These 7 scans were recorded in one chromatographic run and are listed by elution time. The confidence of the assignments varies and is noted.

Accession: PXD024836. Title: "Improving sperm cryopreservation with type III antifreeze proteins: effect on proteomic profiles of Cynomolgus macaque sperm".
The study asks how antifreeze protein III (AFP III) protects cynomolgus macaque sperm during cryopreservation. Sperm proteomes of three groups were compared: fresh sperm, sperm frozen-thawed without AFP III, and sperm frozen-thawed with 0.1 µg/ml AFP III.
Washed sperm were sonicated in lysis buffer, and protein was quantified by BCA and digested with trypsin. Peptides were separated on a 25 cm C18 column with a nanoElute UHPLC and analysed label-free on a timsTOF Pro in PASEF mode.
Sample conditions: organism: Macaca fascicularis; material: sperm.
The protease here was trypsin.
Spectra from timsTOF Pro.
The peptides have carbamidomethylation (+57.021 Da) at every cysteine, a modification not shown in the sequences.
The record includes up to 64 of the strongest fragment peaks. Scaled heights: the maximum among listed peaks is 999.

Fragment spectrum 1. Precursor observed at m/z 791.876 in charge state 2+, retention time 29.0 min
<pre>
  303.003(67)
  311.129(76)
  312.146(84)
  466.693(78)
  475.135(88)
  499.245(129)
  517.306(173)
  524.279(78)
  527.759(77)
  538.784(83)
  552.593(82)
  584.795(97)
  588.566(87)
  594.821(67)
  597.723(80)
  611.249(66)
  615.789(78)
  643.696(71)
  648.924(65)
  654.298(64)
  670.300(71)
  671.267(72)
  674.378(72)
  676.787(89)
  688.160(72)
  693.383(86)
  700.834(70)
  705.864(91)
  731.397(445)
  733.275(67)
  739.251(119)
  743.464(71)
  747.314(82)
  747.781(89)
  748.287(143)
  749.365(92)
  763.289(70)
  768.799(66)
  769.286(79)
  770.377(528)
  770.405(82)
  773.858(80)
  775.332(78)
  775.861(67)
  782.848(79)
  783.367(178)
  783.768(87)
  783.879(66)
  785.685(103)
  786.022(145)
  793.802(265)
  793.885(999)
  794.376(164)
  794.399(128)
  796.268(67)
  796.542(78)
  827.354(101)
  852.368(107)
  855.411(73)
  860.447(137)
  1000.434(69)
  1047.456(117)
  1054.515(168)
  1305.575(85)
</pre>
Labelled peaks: none
Candidate peptides: no confident match

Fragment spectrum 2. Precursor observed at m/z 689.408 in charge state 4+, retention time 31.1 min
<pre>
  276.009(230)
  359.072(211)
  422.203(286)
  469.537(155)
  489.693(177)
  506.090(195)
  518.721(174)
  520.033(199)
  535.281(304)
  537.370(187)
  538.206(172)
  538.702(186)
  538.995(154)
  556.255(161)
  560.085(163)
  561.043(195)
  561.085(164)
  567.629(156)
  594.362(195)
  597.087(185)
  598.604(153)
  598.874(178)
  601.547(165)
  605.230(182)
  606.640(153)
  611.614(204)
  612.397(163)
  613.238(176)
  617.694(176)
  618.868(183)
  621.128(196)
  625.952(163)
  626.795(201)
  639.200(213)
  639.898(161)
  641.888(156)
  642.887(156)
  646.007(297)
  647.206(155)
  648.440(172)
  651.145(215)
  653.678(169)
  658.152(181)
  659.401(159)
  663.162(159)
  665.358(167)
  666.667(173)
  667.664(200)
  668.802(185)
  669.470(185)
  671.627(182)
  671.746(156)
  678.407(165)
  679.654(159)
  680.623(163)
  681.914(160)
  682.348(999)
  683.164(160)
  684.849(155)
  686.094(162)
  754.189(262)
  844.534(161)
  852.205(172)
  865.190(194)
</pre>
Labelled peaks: none
Candidate peptides: no confident match

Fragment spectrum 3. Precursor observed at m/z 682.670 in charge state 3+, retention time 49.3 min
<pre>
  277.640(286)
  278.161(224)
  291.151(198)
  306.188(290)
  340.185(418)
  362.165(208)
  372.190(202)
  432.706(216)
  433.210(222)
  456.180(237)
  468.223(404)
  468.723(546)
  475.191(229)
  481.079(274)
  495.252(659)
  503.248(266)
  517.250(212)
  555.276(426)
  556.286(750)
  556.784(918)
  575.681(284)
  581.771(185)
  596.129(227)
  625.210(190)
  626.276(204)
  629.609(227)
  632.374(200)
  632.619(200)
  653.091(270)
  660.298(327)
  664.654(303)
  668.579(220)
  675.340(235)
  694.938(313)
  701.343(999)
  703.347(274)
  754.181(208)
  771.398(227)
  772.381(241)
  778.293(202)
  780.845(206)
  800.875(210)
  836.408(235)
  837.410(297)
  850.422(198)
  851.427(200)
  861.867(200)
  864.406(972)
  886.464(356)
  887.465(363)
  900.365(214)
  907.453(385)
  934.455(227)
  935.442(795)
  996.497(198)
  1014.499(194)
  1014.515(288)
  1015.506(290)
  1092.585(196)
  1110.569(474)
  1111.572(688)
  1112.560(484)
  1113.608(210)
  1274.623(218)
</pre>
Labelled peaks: none
Candidate peptides: unassigned

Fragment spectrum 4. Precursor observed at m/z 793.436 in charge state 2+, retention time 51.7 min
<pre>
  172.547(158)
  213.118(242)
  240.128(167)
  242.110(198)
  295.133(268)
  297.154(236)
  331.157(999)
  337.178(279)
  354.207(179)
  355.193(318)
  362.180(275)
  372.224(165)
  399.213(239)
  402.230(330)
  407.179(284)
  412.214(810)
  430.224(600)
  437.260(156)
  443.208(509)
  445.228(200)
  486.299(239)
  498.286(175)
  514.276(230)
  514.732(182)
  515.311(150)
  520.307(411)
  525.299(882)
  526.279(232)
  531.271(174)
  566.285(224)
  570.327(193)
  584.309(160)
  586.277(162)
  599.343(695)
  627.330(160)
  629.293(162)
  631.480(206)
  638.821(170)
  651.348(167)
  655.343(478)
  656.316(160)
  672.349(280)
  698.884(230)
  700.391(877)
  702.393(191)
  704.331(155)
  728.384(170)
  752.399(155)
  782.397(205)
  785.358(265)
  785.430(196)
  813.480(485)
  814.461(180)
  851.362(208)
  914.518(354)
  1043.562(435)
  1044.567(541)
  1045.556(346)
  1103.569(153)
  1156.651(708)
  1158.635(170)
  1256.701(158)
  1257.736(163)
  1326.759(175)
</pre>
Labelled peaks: none
Candidate peptides: no reliable match

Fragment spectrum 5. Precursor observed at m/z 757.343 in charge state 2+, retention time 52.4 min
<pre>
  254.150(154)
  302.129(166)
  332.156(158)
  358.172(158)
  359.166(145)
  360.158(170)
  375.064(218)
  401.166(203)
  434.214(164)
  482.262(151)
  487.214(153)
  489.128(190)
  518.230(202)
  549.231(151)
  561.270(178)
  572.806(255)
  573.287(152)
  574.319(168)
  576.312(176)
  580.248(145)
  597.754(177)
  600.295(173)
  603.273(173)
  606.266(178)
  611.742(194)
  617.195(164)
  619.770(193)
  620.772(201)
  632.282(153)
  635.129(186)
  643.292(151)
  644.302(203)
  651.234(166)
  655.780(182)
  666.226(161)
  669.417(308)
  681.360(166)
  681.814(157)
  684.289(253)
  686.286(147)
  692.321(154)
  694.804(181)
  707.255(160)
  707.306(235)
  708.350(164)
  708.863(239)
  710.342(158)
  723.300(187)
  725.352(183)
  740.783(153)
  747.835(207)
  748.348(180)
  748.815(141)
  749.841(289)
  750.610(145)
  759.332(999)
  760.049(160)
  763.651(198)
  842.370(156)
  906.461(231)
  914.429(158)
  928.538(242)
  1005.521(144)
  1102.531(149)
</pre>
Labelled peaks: none
Candidate peptides: not identified

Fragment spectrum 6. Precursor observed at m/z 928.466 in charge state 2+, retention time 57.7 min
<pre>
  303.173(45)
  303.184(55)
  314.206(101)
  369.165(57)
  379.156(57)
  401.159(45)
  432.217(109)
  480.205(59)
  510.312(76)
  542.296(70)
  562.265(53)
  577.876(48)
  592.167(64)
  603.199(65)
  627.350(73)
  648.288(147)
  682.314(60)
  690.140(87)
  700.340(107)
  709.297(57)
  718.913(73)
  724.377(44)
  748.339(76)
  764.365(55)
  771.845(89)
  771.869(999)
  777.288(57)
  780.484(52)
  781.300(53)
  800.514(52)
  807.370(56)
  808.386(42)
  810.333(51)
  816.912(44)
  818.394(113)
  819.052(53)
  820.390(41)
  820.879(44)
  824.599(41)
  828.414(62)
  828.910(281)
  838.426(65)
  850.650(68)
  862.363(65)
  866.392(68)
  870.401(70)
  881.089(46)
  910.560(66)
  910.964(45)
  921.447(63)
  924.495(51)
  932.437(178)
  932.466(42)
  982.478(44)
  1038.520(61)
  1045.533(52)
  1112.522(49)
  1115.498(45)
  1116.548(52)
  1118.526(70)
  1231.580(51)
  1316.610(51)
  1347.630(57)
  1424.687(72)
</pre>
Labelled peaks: none
Candidate peptides: no reliable match

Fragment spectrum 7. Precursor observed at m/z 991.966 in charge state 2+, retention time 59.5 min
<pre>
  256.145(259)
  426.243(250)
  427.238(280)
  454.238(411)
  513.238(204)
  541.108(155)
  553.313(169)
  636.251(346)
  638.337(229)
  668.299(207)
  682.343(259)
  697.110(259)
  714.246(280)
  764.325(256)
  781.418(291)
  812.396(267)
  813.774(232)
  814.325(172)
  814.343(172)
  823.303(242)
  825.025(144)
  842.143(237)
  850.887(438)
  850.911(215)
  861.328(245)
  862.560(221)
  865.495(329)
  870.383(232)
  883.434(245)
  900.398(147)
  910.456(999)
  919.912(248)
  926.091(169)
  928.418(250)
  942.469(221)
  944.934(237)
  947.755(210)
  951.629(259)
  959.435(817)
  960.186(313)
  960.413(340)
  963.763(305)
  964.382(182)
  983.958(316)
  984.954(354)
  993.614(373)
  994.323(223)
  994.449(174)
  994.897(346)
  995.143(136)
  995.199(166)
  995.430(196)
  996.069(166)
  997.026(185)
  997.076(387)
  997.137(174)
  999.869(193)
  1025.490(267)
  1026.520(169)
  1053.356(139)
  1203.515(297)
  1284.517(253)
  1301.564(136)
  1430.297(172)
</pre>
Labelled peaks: none
Candidate peptides: unknown